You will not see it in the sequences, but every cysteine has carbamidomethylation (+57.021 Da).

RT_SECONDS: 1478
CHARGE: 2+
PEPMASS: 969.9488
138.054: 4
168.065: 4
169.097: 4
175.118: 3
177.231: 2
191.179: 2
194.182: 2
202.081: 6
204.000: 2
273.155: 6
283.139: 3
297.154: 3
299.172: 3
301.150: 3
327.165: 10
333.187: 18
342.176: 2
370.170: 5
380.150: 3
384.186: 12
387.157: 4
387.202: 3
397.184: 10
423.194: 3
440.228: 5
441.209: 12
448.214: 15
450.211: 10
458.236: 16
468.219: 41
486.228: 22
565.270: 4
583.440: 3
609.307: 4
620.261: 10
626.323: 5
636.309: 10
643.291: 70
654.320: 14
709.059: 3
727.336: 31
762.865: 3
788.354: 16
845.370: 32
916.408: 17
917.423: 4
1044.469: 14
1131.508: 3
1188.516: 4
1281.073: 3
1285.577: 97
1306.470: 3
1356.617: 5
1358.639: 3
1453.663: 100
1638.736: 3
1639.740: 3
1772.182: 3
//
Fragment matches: int. AP = 169.097; y1+ = 175.118; b3+ = 202.081; a4+ = 273.155; b4-H2O+ = 283.139; int. GAPA = 297.154; b4+ = 301.150; y3+ = 333.187; int. PGSGA = 370.170; b6-H2O+ = 397.184; int. PGSGAA = 441.209; y4+ = 448.214; a7+ = 458.236; b7-H2O+ = 468.219; b7+ = 486.228; b8-H2O+ = 565.270; y6+ = 620.261; a9+ = 626.323; b9-H2O+ = 636.309; y15++ = 643.291; b9+ = 654.320; y17++ = 727.336; y8+ = 788.354; y9+ = 845.370; y10+ = 916.408; y23-H2O++ = 917.423; y12+ = 1044.469; y13+ = 1131.508; y14+ = 1188.516; y15+ = 1285.577; y16+ = 1356.617; b19-H2O+ = 1358.639; y17+ = 1453.663; y20+ = 1638.736; y20+ 13C = 1639.740
Putative peptide: SGGVGGAPAPGSGAAGPAGDDASR, confident, 99%
Modifications: none
Calculated monoisotopic mass: 1937.8827 Da
Mass error: +0.2 ppm
Intensity explained: 87%
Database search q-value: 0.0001
Organism: Toxoplasma gondii
Neutral mass: 1937.883 Da

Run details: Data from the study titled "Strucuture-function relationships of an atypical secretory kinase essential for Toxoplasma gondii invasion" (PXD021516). The sample analysed here came from Toxoplasma gondii GT1. Proteins were proteolysed with trypsin. Acquired on Q Exactive Plus.